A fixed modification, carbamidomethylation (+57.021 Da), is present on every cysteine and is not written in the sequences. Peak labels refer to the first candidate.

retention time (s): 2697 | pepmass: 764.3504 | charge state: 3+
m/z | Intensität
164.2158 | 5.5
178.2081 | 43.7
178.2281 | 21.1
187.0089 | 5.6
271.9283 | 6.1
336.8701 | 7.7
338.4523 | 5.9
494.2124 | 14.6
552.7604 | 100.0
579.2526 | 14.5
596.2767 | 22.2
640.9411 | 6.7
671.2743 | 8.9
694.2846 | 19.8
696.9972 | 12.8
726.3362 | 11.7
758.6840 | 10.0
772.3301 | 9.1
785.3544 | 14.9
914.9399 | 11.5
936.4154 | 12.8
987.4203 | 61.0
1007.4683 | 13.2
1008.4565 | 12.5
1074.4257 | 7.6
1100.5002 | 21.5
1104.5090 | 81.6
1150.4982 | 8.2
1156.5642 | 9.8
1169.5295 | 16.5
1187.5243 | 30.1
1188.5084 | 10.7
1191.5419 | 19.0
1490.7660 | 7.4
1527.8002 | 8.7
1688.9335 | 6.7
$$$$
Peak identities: 494.2124 [b10²⁺], 552.7604 [y9²⁺], 579.2526 [y5], 596.2767 [y10²⁺], 671.2743 [b6], 694.2846 [y6], 696.9972 [y19³⁺], 758.6840 [prec-NH3³⁺], 772.3301 [b7], 914.9399 [y17²⁺], 936.4154 [y7], 987.4203 [b10], 1007.4683 [y8], 1100.5002 [b11], 1104.5090 [y9], 1169.5295 [b12-H2O], 1187.5243 [b12], 1191.5419 [y10]
Peptide candidates:
1. SDPYHATSGALSPAK[GG]DCGSQK (very high, 99%)
Mods: a diglycine remnant of ubiquitin on K15
Elemental formula: C94H147N29O36S
Bond coverage: 11 of 20
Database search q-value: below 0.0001
From protein: Gap junction alpha-1 protein (GJA1, P17302)
Protein positions: 244-264
Precursor neutral mass: 2290.029 Da
Residues the ladder does not order: S1-D2, P3-Y4, H5-A6, S8-A10, C17-K21

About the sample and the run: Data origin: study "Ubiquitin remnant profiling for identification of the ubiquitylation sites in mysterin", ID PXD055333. The material is from Homo sapiens. Conditions of this sample: strain: HEK293T; material: cells; genotype: mysterin RING finger mutant (H4014N) overexpression; extract: K-ε-GG ubiquitin remnant peptide enrichment. Proteins were proteolysed with trypsin. For these measurements the instrument was Orbitrap Fusion Lumos and fragmentation was done by HCD.